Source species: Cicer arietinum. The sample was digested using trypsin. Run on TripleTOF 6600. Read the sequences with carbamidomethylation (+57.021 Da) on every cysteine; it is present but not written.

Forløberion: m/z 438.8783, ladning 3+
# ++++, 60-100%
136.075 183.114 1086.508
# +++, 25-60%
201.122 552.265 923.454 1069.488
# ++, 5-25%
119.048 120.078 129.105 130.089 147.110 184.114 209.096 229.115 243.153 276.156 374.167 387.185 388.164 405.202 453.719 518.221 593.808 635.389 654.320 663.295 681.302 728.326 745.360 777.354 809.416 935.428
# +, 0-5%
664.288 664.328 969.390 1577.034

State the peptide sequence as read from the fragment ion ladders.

The precursor ion (m/z 438.8783, charge 3+) has a neutral mass of 1313.613 Da.

y series, read from the C-terminus, starting from water plus a proton (19.018):
y1 147.110: +128.092 = K
y2 276.156: +129.046 = E
y3 405.202: +129.046 = E
y4 552.265: +147.063 = F
y5 681.302: +129.037 = E
y6 809.416: +128.114 = K
y7 923.454: +114.038 = N
y8 1086.508: +163.054 = Y
What is left from the last y ion to MH+: 228.11 = a gap, perhaps D + L/I, or E + V, or M + P

These steps get as far as <228.11>YNKEFEEK, leaving the gaps open.

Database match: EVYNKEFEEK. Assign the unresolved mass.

228.11: EV, 228.111 by calculation
Peptide mass: 1313.614 Da (calculated).

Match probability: 99%
Identified fragments: 147.11 -> y1, 276.16 -> y2, 405.20 -> y3, 552.27 -> y4, 681.30 -> y5, 809.42 -> y6, 923.45 -> y7, 1086.51 -> y8, 229.12 -> b2, 387.19 -> y3-H2O, 388.16 -> y3-NH3, 663.30 -> y5-H2O, 664.29 -> y5-NH3, 453.72 -> y7-NH3 2+, 1069.49 -> y8-NH3, 374.17 -> b3-H2O, 745.36 -> b6-H2O, 201.12 -> a2, 136.08 -> imm. Y